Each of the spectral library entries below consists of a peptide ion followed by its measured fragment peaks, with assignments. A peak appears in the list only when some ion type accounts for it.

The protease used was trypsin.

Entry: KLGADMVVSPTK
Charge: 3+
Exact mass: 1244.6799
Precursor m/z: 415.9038
(248.1582 458) y(2)
(327.2026 330) y(3)-H2O
(345.2143 999) y(3)
(370.2445 135) b(4)
(432.2450 660) y(4)
(485.2676 751) b(5)
(513.3104 165) y(5)-H2O
(531.3149 748) y(5)
(588.3127 94) a(6)
(616.3111 413) b(6)
(630.3751 83) y(6)
Match confidence: 99%

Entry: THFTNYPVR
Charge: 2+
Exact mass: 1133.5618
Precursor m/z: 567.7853
(110.0745 455) Imm-H
(175.1218 254) y(1)
(211.1218 127) a(2)
(221.1087 178) b(2)-H2O
(239.1193 961) b(2)
(354.2184 585) y(3)-NH3
(368.1679 64) b(3)-H2O
(371.2421 178) y(3)
(386.1879 117) b(3)
(517.2655 102) y(8)(2+)
(534.2935 140) y(4)
(631.3194 80) y(5)-NH3
(731.3964 93) y(6)-H2O
(749.3946 366) y(6)
(878.4353 305) y(7)-H2O
(896.4705 999) y(7)
Match confidence: 99%